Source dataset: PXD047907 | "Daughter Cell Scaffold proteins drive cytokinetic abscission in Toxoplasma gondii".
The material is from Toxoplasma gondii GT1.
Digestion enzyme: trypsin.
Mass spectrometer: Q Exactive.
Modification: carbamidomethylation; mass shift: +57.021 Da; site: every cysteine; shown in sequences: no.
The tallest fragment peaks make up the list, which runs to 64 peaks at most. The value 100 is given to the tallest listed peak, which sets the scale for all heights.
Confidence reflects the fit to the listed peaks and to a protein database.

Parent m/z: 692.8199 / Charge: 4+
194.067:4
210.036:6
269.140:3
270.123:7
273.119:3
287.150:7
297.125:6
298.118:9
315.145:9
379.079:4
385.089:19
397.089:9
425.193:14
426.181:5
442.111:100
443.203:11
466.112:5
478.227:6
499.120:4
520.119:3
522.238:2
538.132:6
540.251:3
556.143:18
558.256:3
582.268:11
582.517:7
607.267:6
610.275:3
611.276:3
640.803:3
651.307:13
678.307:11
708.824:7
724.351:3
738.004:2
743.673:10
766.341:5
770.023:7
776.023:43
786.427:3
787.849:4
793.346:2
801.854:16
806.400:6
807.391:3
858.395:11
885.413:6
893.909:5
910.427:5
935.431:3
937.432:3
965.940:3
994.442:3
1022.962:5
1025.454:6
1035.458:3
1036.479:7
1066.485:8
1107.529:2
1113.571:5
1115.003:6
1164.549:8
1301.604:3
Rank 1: QWQPPSGGGSALADDHGATEKAETSDR
Conf.: 99%
Formula: C114H174N36O45; Precursor mass error: +2.6 ppm; Explained intensity: 54%; Bond coverage: 22 of 26; Protein: Ser/Thr phosphatase family protein (TGGT1_222840, S7UL09); Species: Toxoplasma gondii; Measured neutral mass: 2767.250 Da; Stretches of unproven order: Q1-W2, T24-R27
What each peak is: 273.119 (y2-NH3); 287.150 (a2); 298.118 (b2-NH3); 315.145 (b2); 425.193 (b3-H2O); 426.181 (b3-NH3); 443.203 (b3); 478.227 (y4); 522.238 (b4-H2O); 540.251 (b4); 582.268 (y24++++); 582.517 (y24++++ 13C); 607.267 (y5); 651.307 (y12++); 678.307 (y6); 708.824 (y13++); 724.351 (b6); 743.673 (y23+++); 766.341 (y14++); 776.023 (y24+++); 793.346 (y15-NH3++); 801.854 (y15++); 806.400 (y7); 858.395 (y16++); 885.413 (y17-NH3++); 893.909 (y17++); 935.431 (y8); 937.432 (y18++); 965.940 (y19++); 994.442 (y20++); 1022.962 (y21++); 1035.458 (b11-H2O); 1036.479 (y9); 1066.485 (y22++); 1107.529 (y10); 1115.003 (y23++); 1164.549 (y11); 1301.604 (y12)